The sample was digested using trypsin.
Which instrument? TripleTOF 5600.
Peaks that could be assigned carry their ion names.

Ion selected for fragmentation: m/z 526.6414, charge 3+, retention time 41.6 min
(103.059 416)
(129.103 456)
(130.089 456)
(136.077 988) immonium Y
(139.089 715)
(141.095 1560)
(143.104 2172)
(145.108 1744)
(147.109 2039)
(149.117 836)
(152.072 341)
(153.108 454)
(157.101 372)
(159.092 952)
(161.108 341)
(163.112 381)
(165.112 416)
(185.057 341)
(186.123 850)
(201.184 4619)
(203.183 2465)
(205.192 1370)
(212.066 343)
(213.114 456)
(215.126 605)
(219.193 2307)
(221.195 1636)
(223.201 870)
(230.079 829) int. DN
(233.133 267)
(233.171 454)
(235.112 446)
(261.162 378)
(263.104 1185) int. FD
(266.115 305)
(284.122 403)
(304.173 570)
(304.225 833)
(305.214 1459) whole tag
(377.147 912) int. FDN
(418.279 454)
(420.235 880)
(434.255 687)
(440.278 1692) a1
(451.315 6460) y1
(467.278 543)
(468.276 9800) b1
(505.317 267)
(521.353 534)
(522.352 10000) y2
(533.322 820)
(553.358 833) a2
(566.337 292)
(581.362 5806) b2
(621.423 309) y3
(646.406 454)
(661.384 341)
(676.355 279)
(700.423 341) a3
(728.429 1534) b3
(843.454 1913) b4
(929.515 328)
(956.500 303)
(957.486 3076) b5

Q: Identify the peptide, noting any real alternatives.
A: [iTRAQ8plex]-YIFDNVAK[iTRAQ8plex] (prob. 99%)

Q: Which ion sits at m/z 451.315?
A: The annotation at m/z 451.315 is y1, which stands for the last residue (K), charge 1+.

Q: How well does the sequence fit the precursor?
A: Calculated m/z 526.6431 implies an error of -3.2 ppm.

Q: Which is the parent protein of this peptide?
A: Reticulocalbin-1 (RCN1, Q15293), residues 115 to 122.